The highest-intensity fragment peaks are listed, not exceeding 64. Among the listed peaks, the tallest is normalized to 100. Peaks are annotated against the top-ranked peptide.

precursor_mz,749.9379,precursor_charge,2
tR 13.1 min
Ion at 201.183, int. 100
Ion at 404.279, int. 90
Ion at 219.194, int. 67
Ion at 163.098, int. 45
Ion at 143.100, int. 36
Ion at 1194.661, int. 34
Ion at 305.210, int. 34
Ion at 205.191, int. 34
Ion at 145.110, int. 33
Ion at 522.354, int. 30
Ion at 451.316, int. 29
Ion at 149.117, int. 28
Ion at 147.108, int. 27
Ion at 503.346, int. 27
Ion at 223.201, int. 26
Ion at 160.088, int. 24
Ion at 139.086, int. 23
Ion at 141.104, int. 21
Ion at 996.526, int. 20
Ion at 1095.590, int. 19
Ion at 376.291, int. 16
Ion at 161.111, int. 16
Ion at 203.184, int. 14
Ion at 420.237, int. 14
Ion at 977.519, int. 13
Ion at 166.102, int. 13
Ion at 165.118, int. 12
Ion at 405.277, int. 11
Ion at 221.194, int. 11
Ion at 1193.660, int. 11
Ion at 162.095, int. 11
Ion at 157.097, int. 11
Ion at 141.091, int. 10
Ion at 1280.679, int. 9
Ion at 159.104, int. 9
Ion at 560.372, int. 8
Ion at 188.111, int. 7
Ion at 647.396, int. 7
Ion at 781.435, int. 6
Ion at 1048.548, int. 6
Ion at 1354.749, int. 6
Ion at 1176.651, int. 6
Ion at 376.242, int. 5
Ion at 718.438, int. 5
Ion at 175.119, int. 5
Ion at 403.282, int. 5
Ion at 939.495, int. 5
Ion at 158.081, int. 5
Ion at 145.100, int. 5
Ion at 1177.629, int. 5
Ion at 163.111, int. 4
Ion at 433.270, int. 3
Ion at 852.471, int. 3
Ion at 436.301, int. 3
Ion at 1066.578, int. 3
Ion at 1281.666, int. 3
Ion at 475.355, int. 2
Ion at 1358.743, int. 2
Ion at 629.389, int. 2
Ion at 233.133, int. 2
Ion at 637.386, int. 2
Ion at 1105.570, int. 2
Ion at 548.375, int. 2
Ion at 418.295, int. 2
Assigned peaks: [(451.316, "y1 +K[+304.2054]"), (522.354, "y2 +A"), (637.386, "y3 +D"), (781.435, "y5 +GS"), (852.471, "y6 +A"), (939.495, "y7 +S"), (996.526, "y8 +G"), (1095.590, "y9 +V"), (404.279, "b1 +[+304.2054]-V"), (503.346, "b2 +V"), (560.372, "b3 +G"), (647.396, "b4 +S"), (718.438, "b5 +A"), (977.519, "b8 +GSD"), (1048.548, "b9 +A"), (629.389, "b4-H2O"), (376.291, "a1"), (475.355, "a2"), (305.210, "cleaved tag")]
Best hit: [+304.2054]-VVGSAGSDAK[+304.2054] 99%
Modified residues: an iTRAQ 8-plex tag on the N-terminus and an iTRAQ 8-plex tag on K10 | Theoretical neutral mass: 1497.8612 Da | Error: +0.0 ppm | Intensity explained: 31% | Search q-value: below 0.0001 | Organism: Acanthochromis polyacanthus | Precursor neutral mass: 1497.861 Da

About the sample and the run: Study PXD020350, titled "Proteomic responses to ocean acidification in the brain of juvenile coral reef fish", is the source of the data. Organism: Acanthochromis polyacanthus. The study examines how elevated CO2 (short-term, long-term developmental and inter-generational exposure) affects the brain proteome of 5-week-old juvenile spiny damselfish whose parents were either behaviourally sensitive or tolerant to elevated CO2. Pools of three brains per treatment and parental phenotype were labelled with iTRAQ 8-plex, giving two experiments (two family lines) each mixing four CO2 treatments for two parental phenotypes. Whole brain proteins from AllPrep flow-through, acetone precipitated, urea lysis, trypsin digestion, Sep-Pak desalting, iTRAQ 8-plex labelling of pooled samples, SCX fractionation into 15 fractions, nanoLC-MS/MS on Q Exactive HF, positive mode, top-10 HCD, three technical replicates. Experimental condition: material: whole brain; time: juvenile, 5 weeks old; extract: protein, tryptic peptides, SCX fractionated; mixed channels: control and elevated CO2 (short-term, long-term, inter-generational) for sensitive and tolerant parental phenotypes. Digestion: trypsin. Instrument: Q Exactive HF.